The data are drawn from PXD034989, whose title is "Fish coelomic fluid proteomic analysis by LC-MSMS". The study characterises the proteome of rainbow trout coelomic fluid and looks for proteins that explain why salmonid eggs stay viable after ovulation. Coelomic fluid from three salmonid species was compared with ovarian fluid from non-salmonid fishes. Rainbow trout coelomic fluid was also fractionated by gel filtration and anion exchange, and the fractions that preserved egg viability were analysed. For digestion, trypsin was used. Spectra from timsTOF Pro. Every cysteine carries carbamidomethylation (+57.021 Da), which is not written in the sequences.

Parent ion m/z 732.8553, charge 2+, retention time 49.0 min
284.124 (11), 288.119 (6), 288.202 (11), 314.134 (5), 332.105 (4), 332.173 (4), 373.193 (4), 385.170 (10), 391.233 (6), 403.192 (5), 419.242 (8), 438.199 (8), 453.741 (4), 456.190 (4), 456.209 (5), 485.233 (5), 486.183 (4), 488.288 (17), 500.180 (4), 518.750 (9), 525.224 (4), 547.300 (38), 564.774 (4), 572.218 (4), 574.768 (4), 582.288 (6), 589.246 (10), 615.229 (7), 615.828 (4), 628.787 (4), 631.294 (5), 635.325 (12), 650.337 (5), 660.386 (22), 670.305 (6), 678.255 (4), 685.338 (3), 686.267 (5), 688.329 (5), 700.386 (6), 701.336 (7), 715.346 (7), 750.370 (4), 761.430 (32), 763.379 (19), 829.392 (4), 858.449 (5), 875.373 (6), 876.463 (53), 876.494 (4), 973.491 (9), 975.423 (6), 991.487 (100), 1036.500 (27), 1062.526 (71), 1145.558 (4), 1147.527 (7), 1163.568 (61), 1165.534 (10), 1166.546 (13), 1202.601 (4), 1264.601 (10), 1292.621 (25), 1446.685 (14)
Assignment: ATETADDTLQMIR (confidence 0.99)
Mods: none
Molecular formula: C59H101N17O24S
Theoretical neutral mass: 1463.6926 Da
Mass error: +2.3 ppm
Bond coverage: 10 of 12
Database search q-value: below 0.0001
Protein: Apolipoprotein A-I-like (LOC116042665, A0A8D0A1Z6)
Position in protein: 52-64
Precursor neutral mass: 1463.696 Da
Stretches of unproven order: A1-T2, I12-R13
What each peak is: 284.124 (b3-H2O), 288.119 (int(TAD)), 288.202 (y2), 373.193 (int(LQM)), 385.170 (b4-H2O), 419.242 (y3), 456.209 (b5-H2O), 547.300 (y4), 582.288 (y10++), 589.246 (b6), 660.386 (y5), 686.267 (b7-H2O), 688.329 (y12-H2O++), 761.430 (y6), 858.449 (y7-H2O), 876.463 (y7), 991.487 (y8), 1062.526 (y9), 1145.558 (y10-H2O), 1163.568 (y10), 1292.621 (y11)